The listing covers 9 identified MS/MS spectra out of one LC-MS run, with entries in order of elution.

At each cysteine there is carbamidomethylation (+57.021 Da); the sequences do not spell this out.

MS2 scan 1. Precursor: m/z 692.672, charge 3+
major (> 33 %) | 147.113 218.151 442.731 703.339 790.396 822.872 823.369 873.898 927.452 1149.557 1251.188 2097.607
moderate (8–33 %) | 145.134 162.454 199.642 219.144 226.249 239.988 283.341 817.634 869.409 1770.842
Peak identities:
147.113 → y(1) +K
218.151 → y(2) +A
790.396 → y(7)
927.452 → y(8) +H
703.339 → b(7)
1149.557 → b(11)
822.872 → b(15)++
869.409 → b(9)-H2O
823.369 → b(15)++ iso1
Match: RETTGTGPSVYHENDTIAK (good, 90%)
Molecular formula: C87H138N26O33

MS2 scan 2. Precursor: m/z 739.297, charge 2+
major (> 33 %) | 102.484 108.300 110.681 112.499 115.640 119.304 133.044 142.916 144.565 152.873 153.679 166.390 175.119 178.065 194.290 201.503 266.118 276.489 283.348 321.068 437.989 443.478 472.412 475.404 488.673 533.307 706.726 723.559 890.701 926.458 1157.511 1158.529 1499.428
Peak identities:
175.119 → y(1) +R
533.307 → y(5)
926.458 → y(8) +TYE
1157.511 → y(10) +CA
321.068 → b(2) +CC
133.044 → a(1)
Match: CCCATYESASLR (good, 90%)
Molecular formula: C57H92N18O22S3

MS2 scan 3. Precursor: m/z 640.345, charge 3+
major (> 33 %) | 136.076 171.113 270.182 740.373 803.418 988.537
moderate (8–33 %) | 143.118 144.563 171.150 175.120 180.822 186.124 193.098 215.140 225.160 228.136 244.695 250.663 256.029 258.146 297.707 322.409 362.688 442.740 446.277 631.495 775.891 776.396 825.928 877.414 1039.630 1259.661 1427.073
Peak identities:
175.120 → y(1) +R
803.418 → y(7)
988.537 → y(9) +GK
1259.661 → y(12) +GDV
740.373 → y(14)++ +GY
775.891 → y(15)++ +A
171.113 → b(2) +VA
270.182 → b(3) +V
143.118 → a(2)
186.124 → internal-GK
228.136 → internal-VQ
136.076 → immonium Y
776.396 → y(15)++ iso1
Match: VAVVAGYGDVGKGCVQALR (good, 90%)
Molecular formula: C83H139N25O25S

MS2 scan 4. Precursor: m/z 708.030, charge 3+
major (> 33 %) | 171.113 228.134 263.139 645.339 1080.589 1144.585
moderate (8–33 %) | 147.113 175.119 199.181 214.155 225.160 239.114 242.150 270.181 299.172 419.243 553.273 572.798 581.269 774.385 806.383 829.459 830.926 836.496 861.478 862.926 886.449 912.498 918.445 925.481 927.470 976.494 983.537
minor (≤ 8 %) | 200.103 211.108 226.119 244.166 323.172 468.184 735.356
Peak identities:
175.119 → y(1) +R
419.243 → y(3) +LM
645.339 → y(5) +PE
323.172 → y(5)++
829.459 → y(7) +AI
976.494 → y(8) +M(ox)
1144.585 → y(10) +PA
572.798 → y(10)++
806.383 → y(14)++
862.926 → y(15)++ +L
171.113 → b(2) +VA
270.181 → b(3) +V
912.498 → y(8)-CH4SO
983.537 → y(9)-CH4SO
1080.589 → y(10)-CH4SO
774.385 → y(14)-CH4SO++
830.926 → y(15)-CH4SO++
918.445 → y(16)-NH3++
214.155 → internal-QL-CO
228.134 → internal-VQ
239.114 → internal-TH
242.150 → internal-QL
299.172 → internal-AVQ
468.184 → internal-NDTH
Match: VAVQLNDTHPAM(ox)AIPELMR (firm, 99%)
Molecular formula: C91H152N26O28S2

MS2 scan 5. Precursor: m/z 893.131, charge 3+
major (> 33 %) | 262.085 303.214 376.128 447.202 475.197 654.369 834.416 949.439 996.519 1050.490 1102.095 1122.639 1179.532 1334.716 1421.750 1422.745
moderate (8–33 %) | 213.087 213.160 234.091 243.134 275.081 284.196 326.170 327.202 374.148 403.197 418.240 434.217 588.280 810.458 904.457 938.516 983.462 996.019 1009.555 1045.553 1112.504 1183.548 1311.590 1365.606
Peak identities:
303.214 → y(2) +RK
418.240 → y(3) +D
654.369 → y(5) +HV
810.458 → y(7) +GV
938.516 → y(8) +Q
1009.555 → y(9) +A
1122.639 → y(10) +I
1334.716 → y(12) +PD
1421.750 → y(13) +S
996.019 → y(18)++
1045.553 → y(19)++ +V
1102.095 → y(20)++ +L
262.085 → b(2) +TC
376.128 → b(3) +N
475.197 → b(4) +V
588.280 → b(5) +L
234.091 → a(2)
447.202 → a(4)
213.087 → internal-PD
213.160 → internal-VL
243.134 → internal-LE
275.081 → internal-CN
284.196 → internal-LVA
326.170 → internal-PDI
327.202 → internal-NVL
374.148 → internal-CNV
996.519 → y(18)++ iso1
1422.745 → y(13) iso1
Match: TCNVLVALEQQSPDIAQGVHVDRK (firm, 99%)
Molecular formula: C113H189N35O38S

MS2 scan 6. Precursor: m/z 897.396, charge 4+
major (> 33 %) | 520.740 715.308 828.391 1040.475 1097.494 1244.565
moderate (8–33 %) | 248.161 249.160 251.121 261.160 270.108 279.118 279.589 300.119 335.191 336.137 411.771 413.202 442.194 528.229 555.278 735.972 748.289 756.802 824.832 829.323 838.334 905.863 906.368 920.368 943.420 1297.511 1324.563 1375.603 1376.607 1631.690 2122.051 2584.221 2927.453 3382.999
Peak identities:
248.161 → y(2) +TK
335.191 → y(3) +S
555.278 → y(5) +GY
715.308 → y(6) +C
828.391 → y(7) +I
943.420 → y(8) +D
1040.475 → y(9) +P
520.740 → y(9)++
1097.494 → y(10) +G
1244.565 → y(11) +F
1375.603 → y(12) +M
261.160 → b(2) +IF
251.121 → internal-MF-CO
270.108 → internal-GPD
279.118 → internal-MF
300.119 → internal-PSD
336.137 → internal-MFG
413.202 → internal-PSDL
528.229 → internal-PSDLD
1376.607 → y(12) iso1
Match: IFPSDLDQSNMHGDSQYYIMFGPDICGYSTK (good, 90%)
Molecular formula: C158H228N38O52S3

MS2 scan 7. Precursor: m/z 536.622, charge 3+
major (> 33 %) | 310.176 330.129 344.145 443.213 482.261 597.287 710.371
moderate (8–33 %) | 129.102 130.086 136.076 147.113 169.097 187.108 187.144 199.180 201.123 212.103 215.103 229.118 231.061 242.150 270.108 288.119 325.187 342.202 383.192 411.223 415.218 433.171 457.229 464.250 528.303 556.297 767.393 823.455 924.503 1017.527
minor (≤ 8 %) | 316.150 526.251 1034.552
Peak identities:
147.113 → y(1) +K
310.176 → y(2) +Y
411.223 → y(3) +T
482.261 → y(4) +A
597.287 → y(5) +D
710.371 → y(6) +I
823.455 → y(7) +L
924.503 → y(8) +T
215.103 → b(2) +VD
330.129 → b(3) +D
443.213 → b(4) +I
556.297 → b(5) +L
129.102 → y(1)-H2O
130.086 → y(1)-NH3
464.250 → y(4)-H2O
1034.552 → y(9)-H2O
767.393 → b(7)-H2O
187.108 → a(2)
415.218 → a(4)
528.303 → a(5)
201.123 → internal-DI-CO
229.118 → internal-DI
231.061 → internal-DD
242.150 → internal-LQ
270.108 → internal-DAT-H2O
288.119 → internal-DAT
342.202 → internal-DIL
344.145 → internal-DDI
457.229 → internal-DDIL
136.076 → immonium Y
Match: VDDILQTLIDATYK (firm, 99%)
Molecular formula: C72H118N16O25

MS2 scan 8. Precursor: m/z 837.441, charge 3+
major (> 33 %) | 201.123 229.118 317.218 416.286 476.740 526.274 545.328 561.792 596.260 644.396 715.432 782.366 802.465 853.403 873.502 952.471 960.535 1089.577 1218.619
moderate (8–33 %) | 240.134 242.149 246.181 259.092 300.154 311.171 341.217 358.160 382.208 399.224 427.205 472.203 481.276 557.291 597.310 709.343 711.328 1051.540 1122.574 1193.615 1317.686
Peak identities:
246.181 → y(2) +VK
317.218 → y(3) +A
416.286 → y(4) +V
545.328 → y(5) +E
644.396 → y(6) +V
715.432 → y(7) +A
802.465 → y(8) +S
873.502 → y(9) +A
960.535 → y(10) +S
1089.577 → y(11) +E
1218.619 → y(12) +E
1317.686 → y(13) +V
229.118 → b(2) +VE
358.160 → b(3) +E
472.203 → b(4) +N
711.328 → b(7) +PAA
782.366 → b(8) +A
853.403 → b(9) +A
952.471 → b(10) +V
1051.540 → b(11) +V
1122.574 → b(12) +A
1193.615 → b(13) +A
201.123 → a(2)
240.134 → internal-PAA
242.149 → internal-AAV
259.092 → internal-EE
300.154 → internal-AVE
311.171 → internal-PAAA
341.217 → internal-AAVV
382.208 → internal-PAAAA
399.224 → internal-AVEV
481.276 → internal-PAAAAV
Match: VEENPAAAAVVAAVEESASAVEVAVK (firm, 99%)
Molecular formula: C108H180N28O40

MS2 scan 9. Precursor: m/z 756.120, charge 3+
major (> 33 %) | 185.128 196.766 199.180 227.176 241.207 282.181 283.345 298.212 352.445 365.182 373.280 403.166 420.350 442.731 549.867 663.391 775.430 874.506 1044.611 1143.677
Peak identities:
373.280 → y(3) +LIK
775.430 → y(6) +CLE
874.506 → y(7) +V
1044.611 → y(9) +GL
1143.677 → y(10) +V
227.176 → b(2) +II
199.180 → a(2)
185.128 → internal-AI
282.181 → internal-IPA
403.166 → internal-CLE
Match: IIPAIATTTAAVVGLVCLELIK (good, 90%)
Molecular formula: C104H184N24O29S

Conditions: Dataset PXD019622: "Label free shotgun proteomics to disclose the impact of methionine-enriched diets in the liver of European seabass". Taxonomy: Dicentrarchus labrax. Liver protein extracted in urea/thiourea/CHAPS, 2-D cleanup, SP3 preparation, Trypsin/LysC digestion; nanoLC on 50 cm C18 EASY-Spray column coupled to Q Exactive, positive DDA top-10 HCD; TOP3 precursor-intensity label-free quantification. The sample: material: liver; time: 85 days of feeding. For digestion, trypsin was used. Instrument = Q Exactive.